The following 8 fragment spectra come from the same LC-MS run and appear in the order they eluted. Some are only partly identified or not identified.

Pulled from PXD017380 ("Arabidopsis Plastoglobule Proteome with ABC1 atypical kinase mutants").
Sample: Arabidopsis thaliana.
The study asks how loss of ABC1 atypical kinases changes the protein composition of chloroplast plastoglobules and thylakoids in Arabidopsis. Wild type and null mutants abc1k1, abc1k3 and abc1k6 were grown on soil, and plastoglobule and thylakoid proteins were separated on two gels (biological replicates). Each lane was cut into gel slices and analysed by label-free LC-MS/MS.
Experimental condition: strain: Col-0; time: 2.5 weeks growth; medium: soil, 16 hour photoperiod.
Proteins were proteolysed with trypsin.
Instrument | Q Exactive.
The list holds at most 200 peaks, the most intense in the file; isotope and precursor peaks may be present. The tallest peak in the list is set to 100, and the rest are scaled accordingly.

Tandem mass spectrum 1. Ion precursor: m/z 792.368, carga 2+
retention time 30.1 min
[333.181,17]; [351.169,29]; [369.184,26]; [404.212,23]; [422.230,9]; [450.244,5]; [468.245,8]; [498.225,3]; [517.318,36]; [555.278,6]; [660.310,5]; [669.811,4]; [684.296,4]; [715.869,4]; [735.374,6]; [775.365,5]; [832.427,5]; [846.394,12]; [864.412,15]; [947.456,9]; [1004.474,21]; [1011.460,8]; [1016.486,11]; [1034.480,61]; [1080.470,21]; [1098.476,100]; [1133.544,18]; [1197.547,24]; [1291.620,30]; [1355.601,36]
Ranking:
1. EVGTVSM(+15.99)EW(+31.99)LAGEK, probability 85%
Monoisotopic mass: 1582.7185 Da
Interpreted peaks:
mz,ion
333.181,y3
369.184,b4-H2O
404.212,y4
468.245,b5-H2O
555.278,b6-H2O
669.811,y12-NH3++
735.374,y6
846.394,y7-H2O
864.412,y7
1011.460,y8
1034.480,y9-CH4SO
1080.470,y9-H2O
1098.476,y9
1133.544,y10-CH4SO
1197.547,y10
1291.620,y12-CH4SO
1355.601,y12

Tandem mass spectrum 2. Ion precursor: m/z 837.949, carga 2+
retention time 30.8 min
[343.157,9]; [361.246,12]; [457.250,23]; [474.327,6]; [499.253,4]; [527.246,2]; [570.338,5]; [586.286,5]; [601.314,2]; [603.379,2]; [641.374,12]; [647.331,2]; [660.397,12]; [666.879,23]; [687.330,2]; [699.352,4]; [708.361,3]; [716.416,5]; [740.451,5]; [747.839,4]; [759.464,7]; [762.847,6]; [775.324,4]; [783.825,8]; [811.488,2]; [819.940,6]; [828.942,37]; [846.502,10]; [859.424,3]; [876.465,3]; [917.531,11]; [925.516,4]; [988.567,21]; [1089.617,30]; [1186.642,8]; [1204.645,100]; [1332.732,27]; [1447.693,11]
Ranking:
1. ENVKN(+0.98)TAASVGEITLK, probability 99%
Monoisotopic mass: 1673.8836 Da
Interpreted peaks:
mz,ion
343.157,b3
361.246,y3
474.327,y4
499.253,b10-H2O++
586.286,b5
603.379,y5
660.397,y6
666.879,y13++
687.330,b6
699.352,b14-H2O++
708.361,b14++
716.416,y14++
759.464,y7
828.942,precursor-H2O++
846.502,y8
917.531,y9
988.567,y10
1089.617,y11
1186.642,y12-H2O
1204.645,y12
1332.732,y13

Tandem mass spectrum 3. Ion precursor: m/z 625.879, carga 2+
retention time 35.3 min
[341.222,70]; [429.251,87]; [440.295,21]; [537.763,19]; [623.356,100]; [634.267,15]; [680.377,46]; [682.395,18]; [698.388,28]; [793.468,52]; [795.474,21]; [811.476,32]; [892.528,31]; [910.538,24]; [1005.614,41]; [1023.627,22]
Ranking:
1. NILVIGP(+15.99)VPGQK, probability 30%
2. NILVIGPVP(+15.99)GQK, probability 5%
Same sequence; the site is what is uncertain.
Interpreted peaks for the leading candidate:
mz,ion
341.222,b3
429.251,y4
440.295,b4
698.388,y7
811.476,y8
910.538,y9
1023.627,y10

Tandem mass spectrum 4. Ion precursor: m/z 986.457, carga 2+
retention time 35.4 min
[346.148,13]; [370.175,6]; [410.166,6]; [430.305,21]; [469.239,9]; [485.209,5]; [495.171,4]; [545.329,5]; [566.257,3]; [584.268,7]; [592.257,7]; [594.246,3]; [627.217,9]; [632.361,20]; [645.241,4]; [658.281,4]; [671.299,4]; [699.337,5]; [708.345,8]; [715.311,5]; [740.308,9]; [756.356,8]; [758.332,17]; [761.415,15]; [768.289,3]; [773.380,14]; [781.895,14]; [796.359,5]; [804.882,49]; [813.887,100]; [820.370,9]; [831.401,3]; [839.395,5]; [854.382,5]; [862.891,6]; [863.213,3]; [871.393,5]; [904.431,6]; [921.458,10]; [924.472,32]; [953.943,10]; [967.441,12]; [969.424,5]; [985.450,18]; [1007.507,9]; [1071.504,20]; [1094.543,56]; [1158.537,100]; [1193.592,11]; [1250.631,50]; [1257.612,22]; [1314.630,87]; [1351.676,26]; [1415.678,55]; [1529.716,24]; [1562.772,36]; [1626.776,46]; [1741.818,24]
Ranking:
1. MVDPNTGVSM(+15.99)YESDGIIK, probability 99%
Monoisotopic mass: 1970.8965 Da
Interpreted peaks:
mz,ion
346.148,b3
370.175,internal PNTG
430.305,y4
469.239,internal PNTGV
495.171,internal YESD
545.329,y5
632.361,y6
658.281,b6
699.337,y13-H2O++
708.345,y13++
715.311,b7
756.356,y14-H2O++
761.415,y7
781.895,y15-CH4SO++
796.359,b8-H2O
804.882,y15-H2O++
813.887,y15++
862.891,y16-NH3++
871.393,y16++
924.472,y8
1007.507,y9-CH4SO
1071.504,y9
1094.543,y10-CH4SO
1158.537,y10
1250.631,y12-CH4SO
1257.612,y11
1314.630,y12
1351.676,y13-CH4SO
1415.678,y13
1529.716,y14
1562.772,y15-CH4SO
1626.776,y15
1741.818,y16

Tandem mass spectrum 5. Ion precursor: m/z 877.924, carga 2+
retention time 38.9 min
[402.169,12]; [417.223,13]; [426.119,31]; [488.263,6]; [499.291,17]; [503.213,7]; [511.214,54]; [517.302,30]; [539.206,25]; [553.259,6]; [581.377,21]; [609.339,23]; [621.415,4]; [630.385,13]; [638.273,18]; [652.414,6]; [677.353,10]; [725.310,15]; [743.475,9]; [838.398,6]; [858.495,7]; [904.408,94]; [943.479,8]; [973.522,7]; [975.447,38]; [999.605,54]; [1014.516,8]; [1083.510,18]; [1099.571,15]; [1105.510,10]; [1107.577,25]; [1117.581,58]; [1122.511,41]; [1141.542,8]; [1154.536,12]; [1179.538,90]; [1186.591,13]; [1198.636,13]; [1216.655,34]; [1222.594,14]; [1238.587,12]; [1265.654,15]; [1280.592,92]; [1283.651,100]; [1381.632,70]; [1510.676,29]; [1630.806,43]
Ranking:
1. SAGADIVGSDDLIEQIK with an aluminium ion in place of three protons (+23.958 Da); the site is not settled, probability 90%
Interpreted peaks:
mz,ion
426.119,b5
499.291,y4-H2O
511.214,a6
517.302,y4
539.206,b6
630.385,y5
638.273,b7
743.475,y6
858.495,y7
973.522,y8
1099.571,y10-H2O
1117.581,y10
1198.636,y11-H2O
1216.655,y11

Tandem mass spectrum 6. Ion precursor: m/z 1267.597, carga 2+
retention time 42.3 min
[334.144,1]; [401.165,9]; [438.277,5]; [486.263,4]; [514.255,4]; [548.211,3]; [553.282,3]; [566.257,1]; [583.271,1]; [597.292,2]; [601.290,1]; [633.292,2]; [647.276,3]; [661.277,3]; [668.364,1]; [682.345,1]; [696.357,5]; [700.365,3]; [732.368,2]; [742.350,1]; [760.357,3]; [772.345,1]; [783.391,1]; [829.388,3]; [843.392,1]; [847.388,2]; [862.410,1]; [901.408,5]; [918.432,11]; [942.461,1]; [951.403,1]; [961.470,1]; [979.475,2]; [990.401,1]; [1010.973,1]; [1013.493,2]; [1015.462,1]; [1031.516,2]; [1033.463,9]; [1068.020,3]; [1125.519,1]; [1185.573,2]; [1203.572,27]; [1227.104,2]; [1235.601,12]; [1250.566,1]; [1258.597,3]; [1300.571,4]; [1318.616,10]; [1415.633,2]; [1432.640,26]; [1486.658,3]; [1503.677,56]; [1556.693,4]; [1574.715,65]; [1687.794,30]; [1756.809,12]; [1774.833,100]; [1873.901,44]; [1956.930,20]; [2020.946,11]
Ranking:
1. GIDDIM(+15.99)VSLAANDGIDW(+31.99)FDYKK, probability 90%
Monoisotopic mass: 2533.1683 Da
Interpreted peaks:
mz,ion
334.144,internal M(+15.99)VS
401.165,b4
438.277,y3
514.255,b5
597.292,b6-CH4SO
633.292,a6
661.277,b6
696.357,b7-CH4SO
700.365,y5
742.350,b7-H2O
760.357,b7
783.391,b8-CH4SO
829.388,b8-H2O
847.388,b8
901.408,y6-NH3
918.432,y6
942.461,b9-H2O
1010.973,y17++
1013.493,b10-H2O
1015.462,y7-H2O
1031.516,b10
1033.463,y7
1185.573,y9-H2O
1203.572,y9
1235.601,precursor-CH4SO++
1258.597,precursor-H2O++
1300.571,y10-H2O
1318.616,y10
1415.633,y11-NH3
1432.640,y11
1486.658,y12-NH3
1503.677,y12
1556.693,y13-H2O
1574.715,y13
1687.794,y14
1756.809,y15-H2O
1774.833,y15
1873.901,y16
1956.930,y17-CH4SO
2020.946,y17

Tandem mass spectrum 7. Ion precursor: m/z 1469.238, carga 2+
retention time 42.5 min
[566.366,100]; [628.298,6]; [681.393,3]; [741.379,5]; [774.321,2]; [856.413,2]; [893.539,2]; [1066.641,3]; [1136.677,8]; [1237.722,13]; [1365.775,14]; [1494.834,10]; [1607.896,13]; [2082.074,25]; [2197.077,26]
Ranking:
1. AVAAEADLDTEEDLEQTATAVLDPPKPK, probability 90%
Monoisotopic mass: 2936.4502 Da
Interpreted peaks:
mz,ion
566.366,y5
628.298,b7
681.393,y6
741.379,b8
856.413,b9
893.539,y8
1136.677,y11
1237.722,y12
1365.775,y13
1494.834,y14
1607.896,y15
2082.074,y19
2197.077,y20

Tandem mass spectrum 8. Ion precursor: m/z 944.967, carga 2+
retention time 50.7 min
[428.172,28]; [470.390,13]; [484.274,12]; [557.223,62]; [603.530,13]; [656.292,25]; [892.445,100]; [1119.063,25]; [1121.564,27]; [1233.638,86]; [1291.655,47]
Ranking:
1. (+27.99)-NGVEEVLDLGPLSDFEK, probability 40%
Interpreted peaks:
mz,ion
557.223,b5
656.292,b6
892.445,y8
1233.638,y11